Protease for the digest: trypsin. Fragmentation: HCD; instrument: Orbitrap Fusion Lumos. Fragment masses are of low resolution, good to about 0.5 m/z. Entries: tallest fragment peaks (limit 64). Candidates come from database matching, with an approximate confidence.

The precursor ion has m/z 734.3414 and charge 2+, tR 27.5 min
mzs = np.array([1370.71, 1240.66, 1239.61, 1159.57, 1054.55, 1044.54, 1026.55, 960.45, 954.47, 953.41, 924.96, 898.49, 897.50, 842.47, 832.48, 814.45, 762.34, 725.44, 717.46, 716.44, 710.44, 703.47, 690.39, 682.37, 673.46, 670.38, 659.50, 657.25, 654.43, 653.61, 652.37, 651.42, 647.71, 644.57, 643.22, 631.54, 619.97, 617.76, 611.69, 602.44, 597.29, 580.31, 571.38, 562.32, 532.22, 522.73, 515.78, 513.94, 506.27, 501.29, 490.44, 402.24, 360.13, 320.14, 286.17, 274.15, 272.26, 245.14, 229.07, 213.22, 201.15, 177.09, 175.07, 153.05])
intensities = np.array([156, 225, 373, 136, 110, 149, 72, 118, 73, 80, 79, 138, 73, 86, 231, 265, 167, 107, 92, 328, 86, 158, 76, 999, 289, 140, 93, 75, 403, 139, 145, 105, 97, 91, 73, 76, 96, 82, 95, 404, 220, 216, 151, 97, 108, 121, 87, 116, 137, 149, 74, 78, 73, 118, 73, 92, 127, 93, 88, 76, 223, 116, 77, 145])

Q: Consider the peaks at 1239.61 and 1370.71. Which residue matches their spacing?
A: The distance between the peaks is 131.10, which fits the residue mass of methionine (M), 131.04.

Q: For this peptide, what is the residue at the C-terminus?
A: K, lysine.

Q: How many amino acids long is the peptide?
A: 13 residues in total.

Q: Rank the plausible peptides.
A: PMGQTNELYGTEK [99%]

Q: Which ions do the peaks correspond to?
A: {"y5": 597.29, "y6": 710.44, "y8": 953.41, "y9": 1054.55, "y11": 1239.61, "y12": 1370.71, "b2": 229.07, "b3": 286.17, "y3-NH3": 360.13, "y5-NH3": 580.31, "a2": 201.15, "prec-H2O(2+)": 725.44, "y11+i": 1240.66}